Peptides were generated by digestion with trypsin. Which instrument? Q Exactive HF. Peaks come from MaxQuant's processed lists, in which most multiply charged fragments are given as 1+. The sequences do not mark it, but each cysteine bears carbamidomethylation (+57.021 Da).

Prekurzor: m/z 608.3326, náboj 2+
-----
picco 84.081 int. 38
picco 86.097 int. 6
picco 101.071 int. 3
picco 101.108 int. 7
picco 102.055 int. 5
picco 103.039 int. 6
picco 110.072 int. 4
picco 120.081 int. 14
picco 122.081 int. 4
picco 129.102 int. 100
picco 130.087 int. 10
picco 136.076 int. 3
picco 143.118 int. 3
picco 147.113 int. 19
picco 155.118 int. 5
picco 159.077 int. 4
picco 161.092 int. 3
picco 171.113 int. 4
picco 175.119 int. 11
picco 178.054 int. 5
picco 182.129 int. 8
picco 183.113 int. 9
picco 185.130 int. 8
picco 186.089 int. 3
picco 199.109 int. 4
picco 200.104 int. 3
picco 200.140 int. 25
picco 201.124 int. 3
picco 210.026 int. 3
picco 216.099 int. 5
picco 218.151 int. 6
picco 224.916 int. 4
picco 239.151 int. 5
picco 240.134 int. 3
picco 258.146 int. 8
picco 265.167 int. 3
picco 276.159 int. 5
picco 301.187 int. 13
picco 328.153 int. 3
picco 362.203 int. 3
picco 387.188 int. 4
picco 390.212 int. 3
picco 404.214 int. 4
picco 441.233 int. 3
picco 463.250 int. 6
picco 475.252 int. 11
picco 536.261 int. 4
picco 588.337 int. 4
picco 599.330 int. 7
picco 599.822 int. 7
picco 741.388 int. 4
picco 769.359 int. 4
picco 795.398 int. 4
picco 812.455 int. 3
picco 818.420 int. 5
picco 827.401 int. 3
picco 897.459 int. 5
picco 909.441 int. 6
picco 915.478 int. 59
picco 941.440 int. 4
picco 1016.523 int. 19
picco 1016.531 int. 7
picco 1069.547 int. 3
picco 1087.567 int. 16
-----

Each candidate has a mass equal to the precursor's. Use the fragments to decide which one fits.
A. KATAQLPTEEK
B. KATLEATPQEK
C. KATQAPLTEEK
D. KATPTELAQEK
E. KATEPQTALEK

KATPTELAQEK, choice D. The number of matched b and y ions is 8 for A, 10 for B, 8 for C, 13 for D and 8 for E.

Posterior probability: 99%
Peak annotations:
  147.113 y1
  276.159 y2
  404.214 y3
  475.252 y4
  588.337 y5
  818.420 y7
  915.478 y8
  1016.523 y9
  1087.567 y10
  200.140 b2
  301.187 b3
  812.455 b8
  1069.547 b10
  129.102 y1-H2O
  130.087 y1-NH3
  258.146 y2-H2O
  387.188 y3-NH3
  897.459 y8-H2O
  182.129 b2-H2O
  183.113 b2-NH3
  362.203 b7-H2O^2
  101.108 a1
  599.330 parent-H2O^2
  599.822 parent-NH3^2
  171.113 int TP-CO
  185.130 int LA
  199.109 int TP
  200.104 int AQ
  328.153 int PTE
  441.233 int PTEL
  84.081 K-NH3 immonium
  86.097 L/I immonium
  101.071 Q immonium
  102.055 E immonium